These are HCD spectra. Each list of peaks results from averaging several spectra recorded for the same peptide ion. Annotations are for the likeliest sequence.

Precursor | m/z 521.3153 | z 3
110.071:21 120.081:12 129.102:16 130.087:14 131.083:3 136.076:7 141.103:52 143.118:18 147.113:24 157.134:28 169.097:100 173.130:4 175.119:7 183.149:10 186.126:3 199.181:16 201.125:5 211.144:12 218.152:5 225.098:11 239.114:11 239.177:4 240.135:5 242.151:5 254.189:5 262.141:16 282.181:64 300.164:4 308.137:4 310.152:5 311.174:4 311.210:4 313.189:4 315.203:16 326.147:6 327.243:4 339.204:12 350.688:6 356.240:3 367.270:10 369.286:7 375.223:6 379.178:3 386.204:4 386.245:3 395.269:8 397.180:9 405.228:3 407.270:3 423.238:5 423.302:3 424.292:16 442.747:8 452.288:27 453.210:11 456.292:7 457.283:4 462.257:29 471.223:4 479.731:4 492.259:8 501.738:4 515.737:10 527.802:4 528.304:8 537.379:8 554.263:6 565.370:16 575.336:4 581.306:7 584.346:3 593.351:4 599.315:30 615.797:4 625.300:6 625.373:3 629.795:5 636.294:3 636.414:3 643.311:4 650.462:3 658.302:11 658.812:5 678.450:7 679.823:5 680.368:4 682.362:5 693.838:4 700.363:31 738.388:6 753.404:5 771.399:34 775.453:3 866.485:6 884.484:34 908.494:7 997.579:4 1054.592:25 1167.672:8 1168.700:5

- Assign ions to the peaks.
  110.071  imm. H
129.102  y1-H2O
130.087  y1-NH3
141.103  PA-CO internal
147.113  y1
169.097  PA internal
173.130  SL-CO internal
183.149  a2
201.125  SL internal
211.144  b2
225.098  HS internal
239.114  TH internal
254.189  a3
262.141  y2
282.181  b3
300.164  y5++
308.137  THS-H2O internal
310.152  ATH internal
326.147  THS internal
350.688  y6++
367.270  a4
375.223  y3
386.204  y7++
395.269  b4
397.180  ATHS internal
423.238  LATH internal
442.747  y8++
452.288  PALLG internal
453.210  HSLD internal
462.257  y4
527.802  y10++
537.379  a6
565.370  b6
575.336  y11-H2O++
581.306  y5-H2O
584.346  y11++
599.315  y5
650.462  a7
678.450  b7
682.362  y6-H2O
700.363  y6
771.399  y7
866.485  y8-H2O
884.484  y8
997.579  y9
1054.592  y10
1167.672  y11

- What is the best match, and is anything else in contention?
  IPALLGILATHSLDK (0.99)

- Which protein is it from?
  Cytochrome bd-II ubiquinol oxidase subunit 1 (appC, P26459), residues 288 to 302.

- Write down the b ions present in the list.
  b2, b3, b4, b6 and b7.

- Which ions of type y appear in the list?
  y1, y2, y3, y4, y5, y6, y7, y8, y9, y10 and y11.

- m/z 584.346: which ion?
  The peak at m/z 584.346 is assigned to y11++, which represents the last 11 residues (LGILATHSLDK), charge 2+.